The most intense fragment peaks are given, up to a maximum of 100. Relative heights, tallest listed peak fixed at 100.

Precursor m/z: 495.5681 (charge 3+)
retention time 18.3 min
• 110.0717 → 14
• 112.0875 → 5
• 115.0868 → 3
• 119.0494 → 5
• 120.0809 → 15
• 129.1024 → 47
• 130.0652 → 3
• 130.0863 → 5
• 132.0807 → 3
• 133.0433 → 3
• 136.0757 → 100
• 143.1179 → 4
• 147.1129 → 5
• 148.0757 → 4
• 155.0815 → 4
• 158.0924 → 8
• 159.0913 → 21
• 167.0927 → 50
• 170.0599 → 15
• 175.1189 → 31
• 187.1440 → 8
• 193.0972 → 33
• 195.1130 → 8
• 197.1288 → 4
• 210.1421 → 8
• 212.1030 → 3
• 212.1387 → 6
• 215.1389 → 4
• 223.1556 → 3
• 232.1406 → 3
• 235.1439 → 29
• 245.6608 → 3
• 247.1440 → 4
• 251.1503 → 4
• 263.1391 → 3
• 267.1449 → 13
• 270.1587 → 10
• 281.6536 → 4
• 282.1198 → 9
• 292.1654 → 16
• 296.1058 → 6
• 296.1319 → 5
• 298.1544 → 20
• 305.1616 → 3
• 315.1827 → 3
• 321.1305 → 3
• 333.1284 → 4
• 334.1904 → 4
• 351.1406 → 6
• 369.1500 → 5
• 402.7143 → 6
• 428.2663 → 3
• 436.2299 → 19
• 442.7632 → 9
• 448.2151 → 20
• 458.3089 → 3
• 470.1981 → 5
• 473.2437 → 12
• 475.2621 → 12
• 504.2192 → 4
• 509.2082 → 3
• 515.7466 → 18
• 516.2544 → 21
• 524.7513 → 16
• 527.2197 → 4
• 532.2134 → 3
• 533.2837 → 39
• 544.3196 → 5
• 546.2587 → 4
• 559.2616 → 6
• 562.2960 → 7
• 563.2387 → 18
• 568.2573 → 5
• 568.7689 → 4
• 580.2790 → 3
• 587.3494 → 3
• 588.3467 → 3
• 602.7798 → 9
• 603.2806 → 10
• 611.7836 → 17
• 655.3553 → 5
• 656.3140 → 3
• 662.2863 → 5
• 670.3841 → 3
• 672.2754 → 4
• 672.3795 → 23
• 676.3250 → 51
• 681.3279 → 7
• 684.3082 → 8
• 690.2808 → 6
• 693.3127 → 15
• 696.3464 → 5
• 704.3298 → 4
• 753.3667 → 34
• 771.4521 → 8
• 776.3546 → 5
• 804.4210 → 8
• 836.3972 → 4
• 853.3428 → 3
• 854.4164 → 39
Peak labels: y1+ (175.1189); y4+ (436.2299); y5+ (533.2837); y5++ (267.1449); y6+ (696.3464); y7+ (753.3667); y8+ (854.4164); y9++ (524.7513); y11++ (611.7836); y12++ (693.3127); b2+ (263.1391); y1-NH3+ (158.0924); y2-NH3+ (305.1616); y5-NH3+ (516.2544); y8-H2O+ (836.3972); y9-H2O++ (515.7466); y10-H2O++ (559.2616); y11-H2O++ (602.7798); y12-H2O++ (684.3082); a2+ (235.1439); int. PG (155.0815); int. PGG (212.1030); int. SH(cam) (282.1198); int. SSH(cam)-H2O (351.1406); int. SSH(cam) (369.1500); int. SSH(cam)T (470.1981); int. YSSH(cam) (532.2134); imm. H (110.0717); imm. R-NH3 (112.0875); imm. F (120.0809); imm. Y (136.0757); y11-H2O++ isotope (603.2806)
Best match: VYSSH(cam)TGYPGGFR, 0.90
Mods: carbamidomethylation on H5
Error: -1.3 ppm
Cleavages seen: 9 of 12
Source protein: Large ribosomal subunit protein uL13m (MRPL13, Q9BYD1)
Organism: Homo sapiens

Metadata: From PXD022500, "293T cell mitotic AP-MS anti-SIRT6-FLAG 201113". The sample analysed here came from Homo sapiens. The sample: strain: HEK293T; material: cells; treatment: paclitaxel (mitotic arrest); time: mitosis; medium: DMEM with 10% fetal bovine serum; extract: anti-FLAG immunoprecipitation, in-gel digest. Protease used: trypsin. Spectra were acquired by HCD fragmentation; the instrument was Q Exactive HF.